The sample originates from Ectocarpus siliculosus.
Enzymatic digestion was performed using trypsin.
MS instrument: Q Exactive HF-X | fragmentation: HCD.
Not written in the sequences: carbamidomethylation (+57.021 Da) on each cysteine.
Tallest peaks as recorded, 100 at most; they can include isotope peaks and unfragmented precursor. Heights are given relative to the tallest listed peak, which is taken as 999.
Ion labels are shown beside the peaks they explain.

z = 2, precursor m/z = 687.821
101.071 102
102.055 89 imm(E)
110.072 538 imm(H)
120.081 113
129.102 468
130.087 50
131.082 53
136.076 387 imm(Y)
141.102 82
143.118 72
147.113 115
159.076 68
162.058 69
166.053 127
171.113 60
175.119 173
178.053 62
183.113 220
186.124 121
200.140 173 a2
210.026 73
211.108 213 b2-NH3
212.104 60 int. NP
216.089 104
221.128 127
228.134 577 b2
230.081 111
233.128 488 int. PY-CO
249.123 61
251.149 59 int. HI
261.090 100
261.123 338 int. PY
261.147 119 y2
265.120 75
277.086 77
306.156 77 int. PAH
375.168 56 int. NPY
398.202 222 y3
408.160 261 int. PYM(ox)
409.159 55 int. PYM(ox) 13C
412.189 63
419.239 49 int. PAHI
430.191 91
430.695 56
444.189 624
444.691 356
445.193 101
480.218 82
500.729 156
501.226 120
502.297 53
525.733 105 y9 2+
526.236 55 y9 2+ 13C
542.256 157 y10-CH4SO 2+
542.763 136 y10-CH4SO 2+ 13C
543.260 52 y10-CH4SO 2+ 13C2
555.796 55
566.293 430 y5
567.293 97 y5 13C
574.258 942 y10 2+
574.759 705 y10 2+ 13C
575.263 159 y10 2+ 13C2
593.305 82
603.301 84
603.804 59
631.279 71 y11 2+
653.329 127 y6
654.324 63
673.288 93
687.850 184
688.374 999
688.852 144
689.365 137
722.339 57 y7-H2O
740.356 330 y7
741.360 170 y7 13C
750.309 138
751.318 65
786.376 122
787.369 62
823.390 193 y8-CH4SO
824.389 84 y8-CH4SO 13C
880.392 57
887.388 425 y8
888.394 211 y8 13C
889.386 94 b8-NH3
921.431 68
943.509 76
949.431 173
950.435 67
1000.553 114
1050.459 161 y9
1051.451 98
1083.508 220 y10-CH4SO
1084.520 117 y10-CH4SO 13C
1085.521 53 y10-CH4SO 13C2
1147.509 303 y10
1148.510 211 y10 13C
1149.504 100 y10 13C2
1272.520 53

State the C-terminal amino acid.
E, that is, glutamate.

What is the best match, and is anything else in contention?
INPYM(ox)SSPAHIE (very strong, 99%)